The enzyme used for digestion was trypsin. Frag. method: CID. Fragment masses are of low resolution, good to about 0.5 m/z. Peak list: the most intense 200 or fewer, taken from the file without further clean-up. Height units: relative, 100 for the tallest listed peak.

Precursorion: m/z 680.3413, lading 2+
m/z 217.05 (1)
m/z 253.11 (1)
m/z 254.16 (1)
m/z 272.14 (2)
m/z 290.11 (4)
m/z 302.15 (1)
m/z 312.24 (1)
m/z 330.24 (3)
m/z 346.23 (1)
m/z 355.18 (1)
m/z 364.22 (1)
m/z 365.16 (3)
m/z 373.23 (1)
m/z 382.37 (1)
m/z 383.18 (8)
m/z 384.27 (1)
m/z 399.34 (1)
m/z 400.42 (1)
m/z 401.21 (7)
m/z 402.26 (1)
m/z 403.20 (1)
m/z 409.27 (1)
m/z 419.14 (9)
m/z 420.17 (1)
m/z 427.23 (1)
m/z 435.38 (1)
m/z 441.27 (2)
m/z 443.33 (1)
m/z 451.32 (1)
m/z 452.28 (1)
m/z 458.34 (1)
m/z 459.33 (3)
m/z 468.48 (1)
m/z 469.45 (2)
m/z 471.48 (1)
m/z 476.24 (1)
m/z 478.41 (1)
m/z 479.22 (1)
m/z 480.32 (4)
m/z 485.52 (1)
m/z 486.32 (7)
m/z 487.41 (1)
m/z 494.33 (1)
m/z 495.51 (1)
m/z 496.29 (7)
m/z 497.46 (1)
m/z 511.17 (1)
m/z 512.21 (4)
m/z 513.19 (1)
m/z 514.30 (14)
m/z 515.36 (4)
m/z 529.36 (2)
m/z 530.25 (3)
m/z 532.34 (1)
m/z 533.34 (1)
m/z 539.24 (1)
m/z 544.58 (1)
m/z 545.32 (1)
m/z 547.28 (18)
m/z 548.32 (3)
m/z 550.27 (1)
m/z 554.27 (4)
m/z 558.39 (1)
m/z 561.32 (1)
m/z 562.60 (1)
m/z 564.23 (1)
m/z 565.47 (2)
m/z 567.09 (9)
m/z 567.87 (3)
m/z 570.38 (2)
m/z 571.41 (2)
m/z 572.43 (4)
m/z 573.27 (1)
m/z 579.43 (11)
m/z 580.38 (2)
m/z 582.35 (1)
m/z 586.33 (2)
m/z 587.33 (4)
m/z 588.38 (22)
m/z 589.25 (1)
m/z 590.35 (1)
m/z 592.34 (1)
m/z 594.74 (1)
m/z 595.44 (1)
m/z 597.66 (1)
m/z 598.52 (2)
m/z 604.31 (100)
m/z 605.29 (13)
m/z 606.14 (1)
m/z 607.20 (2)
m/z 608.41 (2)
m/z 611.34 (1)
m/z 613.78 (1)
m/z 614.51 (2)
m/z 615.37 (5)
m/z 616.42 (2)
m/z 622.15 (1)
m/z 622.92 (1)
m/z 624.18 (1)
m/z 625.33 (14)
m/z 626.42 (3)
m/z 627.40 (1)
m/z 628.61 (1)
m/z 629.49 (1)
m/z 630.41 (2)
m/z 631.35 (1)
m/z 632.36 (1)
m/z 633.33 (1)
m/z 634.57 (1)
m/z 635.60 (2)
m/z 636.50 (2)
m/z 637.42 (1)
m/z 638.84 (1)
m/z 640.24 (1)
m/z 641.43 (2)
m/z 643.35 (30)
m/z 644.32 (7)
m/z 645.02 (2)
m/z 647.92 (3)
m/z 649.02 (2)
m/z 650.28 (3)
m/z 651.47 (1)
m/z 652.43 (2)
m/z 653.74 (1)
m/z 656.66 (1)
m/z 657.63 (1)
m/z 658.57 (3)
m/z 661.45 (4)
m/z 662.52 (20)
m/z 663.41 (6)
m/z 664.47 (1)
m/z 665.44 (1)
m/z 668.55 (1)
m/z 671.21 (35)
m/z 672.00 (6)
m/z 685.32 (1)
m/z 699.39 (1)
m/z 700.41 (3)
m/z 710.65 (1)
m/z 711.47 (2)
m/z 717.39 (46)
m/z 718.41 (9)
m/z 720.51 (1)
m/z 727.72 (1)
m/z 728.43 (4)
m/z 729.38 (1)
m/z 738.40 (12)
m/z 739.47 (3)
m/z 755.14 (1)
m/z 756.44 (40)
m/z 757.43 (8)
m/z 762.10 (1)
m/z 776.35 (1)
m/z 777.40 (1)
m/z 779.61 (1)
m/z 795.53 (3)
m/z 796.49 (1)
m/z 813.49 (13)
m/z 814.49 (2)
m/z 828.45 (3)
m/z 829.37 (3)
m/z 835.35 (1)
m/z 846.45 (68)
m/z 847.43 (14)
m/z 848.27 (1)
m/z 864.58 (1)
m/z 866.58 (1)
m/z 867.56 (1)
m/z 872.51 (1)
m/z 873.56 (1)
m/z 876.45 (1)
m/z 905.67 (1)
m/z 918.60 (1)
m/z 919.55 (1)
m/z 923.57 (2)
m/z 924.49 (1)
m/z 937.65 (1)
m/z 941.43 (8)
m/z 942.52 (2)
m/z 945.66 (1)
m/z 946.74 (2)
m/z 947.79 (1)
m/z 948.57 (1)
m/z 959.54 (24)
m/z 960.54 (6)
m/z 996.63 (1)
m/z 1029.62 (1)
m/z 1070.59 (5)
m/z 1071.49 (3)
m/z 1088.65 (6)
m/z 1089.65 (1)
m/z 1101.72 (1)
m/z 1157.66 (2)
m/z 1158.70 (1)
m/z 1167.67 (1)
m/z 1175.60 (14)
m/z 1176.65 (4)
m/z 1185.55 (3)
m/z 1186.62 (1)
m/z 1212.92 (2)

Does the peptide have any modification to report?
No, there is none to report.

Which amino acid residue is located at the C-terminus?
The residue is arginine (R).

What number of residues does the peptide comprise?
Residue count: 12.

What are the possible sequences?
#1 ALSEIELGQEDR | 99%

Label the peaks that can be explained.
604.31	y5
846.45	y7
717.39	y6
756.44	b7
671.21	p-H2O 2+
643.35	b6
959.54	y8
588.38	y10 2+
547.28	y4
514.30	b5
625.33	b6-H2O
1175.60	y10
847.43	y7 isotope
813.49	b8
605.29	y5 isotope
738.40	b7-H2O
579.43	y10-H2O 2+
419.14	y3
718.41	y6 isotope
941.43	b9
383.18	b4-H2O
757.43	b7 isotope
644.32	b6 isotope
496.29	b5-H2O
486.32	a5
960.54	y8 isotope
1088.65	y9
615.37	a6
1176.65	y10 isotope
290.11	y2
728.43	a7
480.32	y8 2+
515.36	b5 isotope
587.33	y5-NH3
1185.55	b11
700.41	y6-NH3
626.42	b6-H2O isotope
828.45	y7-H2O
530.25	y4-NH3
548.32	y4 isotope
739.47	b7-H2O isotope
795.53	b8-H2O
586.33	y5-H2O
923.57	b9-H2O
814.49	b8 isotope
1186.62	b11 isotope
420.17	y3 isotope
1089.65	y9 isotope
497.46	b5-H2O isotope
796.49	b8-H2O isotope
384.27	b4-H2O isotope

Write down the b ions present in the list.
b5, b6, b7, b8, b9 and b11.

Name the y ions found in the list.
y2, y3, y4, y5, y6, y7, y8, y9 and y10.

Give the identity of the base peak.
Ion y5 is the peak at m/z 604.31: the last 5 residues (GQEDR), charge 1+.